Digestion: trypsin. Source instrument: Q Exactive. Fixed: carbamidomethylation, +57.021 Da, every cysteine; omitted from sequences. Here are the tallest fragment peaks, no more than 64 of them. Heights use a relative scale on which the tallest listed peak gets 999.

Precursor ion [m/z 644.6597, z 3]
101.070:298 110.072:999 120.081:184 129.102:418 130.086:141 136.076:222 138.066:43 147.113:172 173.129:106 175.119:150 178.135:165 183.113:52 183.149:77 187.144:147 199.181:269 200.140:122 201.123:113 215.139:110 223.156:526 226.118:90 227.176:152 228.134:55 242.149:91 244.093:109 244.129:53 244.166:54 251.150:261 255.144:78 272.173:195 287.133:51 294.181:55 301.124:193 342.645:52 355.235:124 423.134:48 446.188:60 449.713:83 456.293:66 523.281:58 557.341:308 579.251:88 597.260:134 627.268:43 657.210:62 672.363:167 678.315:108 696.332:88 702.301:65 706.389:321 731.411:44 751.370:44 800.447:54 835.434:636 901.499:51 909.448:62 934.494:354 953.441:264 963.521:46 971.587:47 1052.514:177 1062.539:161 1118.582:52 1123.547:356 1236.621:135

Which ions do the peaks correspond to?
110.072 is imm. H, 120.081 is imm. F, 129.102 is y1-H2O, 130.086 is y1-NH3, 147.113 is y1, 223.156 is a2, 226.118 is internal GSV-H2O, 244.129 is internal GSV, 251.150 is b2, 294.181 is y2, 579.251 is b6-H2O, 597.260 is b6, 678.315 is b7-H2O, 696.332 is b7, 953.441 is y7, 1052.514 is y8, 1123.547 is y9, 1236.621 is y10

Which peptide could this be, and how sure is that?
1) HISDGSVIAVSDRDWFK - 99%